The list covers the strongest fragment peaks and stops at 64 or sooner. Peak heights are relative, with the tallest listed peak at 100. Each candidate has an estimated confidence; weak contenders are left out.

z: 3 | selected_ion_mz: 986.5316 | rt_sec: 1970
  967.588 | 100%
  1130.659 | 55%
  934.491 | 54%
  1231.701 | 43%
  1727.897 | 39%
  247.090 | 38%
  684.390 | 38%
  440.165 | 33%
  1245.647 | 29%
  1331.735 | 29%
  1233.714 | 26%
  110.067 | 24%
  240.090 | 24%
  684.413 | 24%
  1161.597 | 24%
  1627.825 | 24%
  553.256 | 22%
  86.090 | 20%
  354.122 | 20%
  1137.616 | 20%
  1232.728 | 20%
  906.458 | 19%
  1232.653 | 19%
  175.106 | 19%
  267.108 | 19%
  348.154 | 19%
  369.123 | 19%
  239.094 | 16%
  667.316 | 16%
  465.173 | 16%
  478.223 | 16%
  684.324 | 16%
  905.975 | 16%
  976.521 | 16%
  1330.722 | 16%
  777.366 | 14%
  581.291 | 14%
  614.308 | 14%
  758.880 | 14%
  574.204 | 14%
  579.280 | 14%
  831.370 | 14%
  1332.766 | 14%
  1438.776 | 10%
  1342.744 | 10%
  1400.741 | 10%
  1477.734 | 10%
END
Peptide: EQEAILHLVQTHDLVTYGLIPELIGR, 60%
Observed mass: 2956.573 Da
Identified fragments:
b5-H2O	553.256
y6	684.413
b16-NH3++	905.975
b8	934.491
y9	967.588
y10	1130.659
b20++	1137.616
y11	1231.701
b11-NH3	1245.647
b14	1627.825

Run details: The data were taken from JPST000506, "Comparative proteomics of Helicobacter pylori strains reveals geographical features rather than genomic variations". Cleaved with trypsin.